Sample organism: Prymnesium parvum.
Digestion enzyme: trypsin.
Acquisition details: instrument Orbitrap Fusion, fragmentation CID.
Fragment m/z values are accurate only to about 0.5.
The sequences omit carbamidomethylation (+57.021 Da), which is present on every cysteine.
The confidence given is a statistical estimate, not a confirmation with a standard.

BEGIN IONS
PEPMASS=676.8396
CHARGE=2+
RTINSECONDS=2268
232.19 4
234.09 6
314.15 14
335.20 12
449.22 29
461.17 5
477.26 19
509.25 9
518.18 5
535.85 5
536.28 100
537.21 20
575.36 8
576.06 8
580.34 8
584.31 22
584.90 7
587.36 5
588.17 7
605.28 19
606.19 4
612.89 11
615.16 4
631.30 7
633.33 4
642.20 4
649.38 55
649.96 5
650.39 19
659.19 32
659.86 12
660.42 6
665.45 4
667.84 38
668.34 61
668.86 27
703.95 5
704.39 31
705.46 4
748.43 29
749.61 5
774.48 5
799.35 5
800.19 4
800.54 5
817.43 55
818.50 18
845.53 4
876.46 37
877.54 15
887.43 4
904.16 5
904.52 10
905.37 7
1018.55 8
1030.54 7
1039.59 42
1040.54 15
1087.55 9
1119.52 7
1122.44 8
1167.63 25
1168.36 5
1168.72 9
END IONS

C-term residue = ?
Lysine, K.

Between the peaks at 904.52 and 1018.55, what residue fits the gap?
The gap comes to 114.03. The residue that fits is asparagine (N), residue mass 114.04.

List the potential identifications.
GQQYQVISNTSK
Assignment confidence: 99%

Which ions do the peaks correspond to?
234.09 [y(2)+] | 314.15 [b(3)+] | 335.20 [y(3)+] | 449.22 [y(4)+] | 477.26 [b(4)+] | 518.18 [y(5)-H2O+] | 536.28 [y(5)+] | 537.21 [y(5)+ iso1] | 584.31 [y(10)++] | 587.36 [b(5)-H2O+] | 588.17 [b(5)-NH3+] | 605.28 [b(5)+] | 606.19 [b(5)+ iso1] | 631.30 [y(6)-H2O+] | 649.38 [y(6)+] | 667.84 [p-H2O++] | 704.39 [b(6)+] | 705.46 [b(6)+ iso1] | 748.43 [y(7)+] | 749.61 [y(7)+ iso1] | 799.35 [b(7)-H2O+] | 817.43 [b(7)+] | 818.50 [b(7)+ iso1] | 876.46 [y(8)+] | 877.54 [y(8)+ iso1] | 887.43 [b(8)-NH3+] | 904.52 [b(8)+] | 905.37 [b(8)+ iso1] | 1018.55 [b(9)+] | 1039.59 [y(9)+] | 1040.54 [y(9)+ iso1] | 1119.52 [b(10)+] | 1167.63 [y(10)+]

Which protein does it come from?
Coiled-coil domain-containing protein 86 (AB1Y20_012149, A0AB34IMQ9), residues 77 to 88.

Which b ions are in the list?
b3, b4, b5, b6, b7, b8, b9 and b10.

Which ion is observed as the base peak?
m/z 536.28 is labelled y(5)+, which refers to the last 5 residues (SNTSK), charge 1+.

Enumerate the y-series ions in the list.
y2, y3, y4, y5, y6, y7, y8, y9 and y10.